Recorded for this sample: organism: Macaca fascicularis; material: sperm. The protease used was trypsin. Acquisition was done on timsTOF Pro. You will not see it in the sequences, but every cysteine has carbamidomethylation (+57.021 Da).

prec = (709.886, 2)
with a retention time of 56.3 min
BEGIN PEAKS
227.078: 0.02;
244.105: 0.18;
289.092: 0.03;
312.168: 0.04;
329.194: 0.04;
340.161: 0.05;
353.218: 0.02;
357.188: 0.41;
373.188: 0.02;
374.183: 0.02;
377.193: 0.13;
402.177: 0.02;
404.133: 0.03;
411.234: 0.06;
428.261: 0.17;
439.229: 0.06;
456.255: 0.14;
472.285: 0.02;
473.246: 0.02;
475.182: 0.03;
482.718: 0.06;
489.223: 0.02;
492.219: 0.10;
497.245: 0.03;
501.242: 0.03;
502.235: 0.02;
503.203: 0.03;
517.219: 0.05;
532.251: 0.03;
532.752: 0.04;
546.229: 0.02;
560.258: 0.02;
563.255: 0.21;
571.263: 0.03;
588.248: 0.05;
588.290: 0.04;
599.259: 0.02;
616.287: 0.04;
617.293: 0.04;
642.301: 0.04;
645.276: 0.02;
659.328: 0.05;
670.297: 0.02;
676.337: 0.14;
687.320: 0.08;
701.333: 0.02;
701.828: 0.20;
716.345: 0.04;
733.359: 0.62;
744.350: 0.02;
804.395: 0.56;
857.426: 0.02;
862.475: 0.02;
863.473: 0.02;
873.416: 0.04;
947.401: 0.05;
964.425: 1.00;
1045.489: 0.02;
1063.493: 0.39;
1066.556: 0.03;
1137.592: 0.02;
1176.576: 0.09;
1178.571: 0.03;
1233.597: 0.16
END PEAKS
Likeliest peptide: APLAGFGYGLPISR
Posterior probability: 0.30
Also possible: something unlisted (0.70)
Precursor neutral mass: 1417.757 Da
Fragment assignments: b4 = 353.22; y4 = 472.29; y8 = 862.48; y8 M+1 = 863.47; y10 = 1066.56; y11 = 1137.59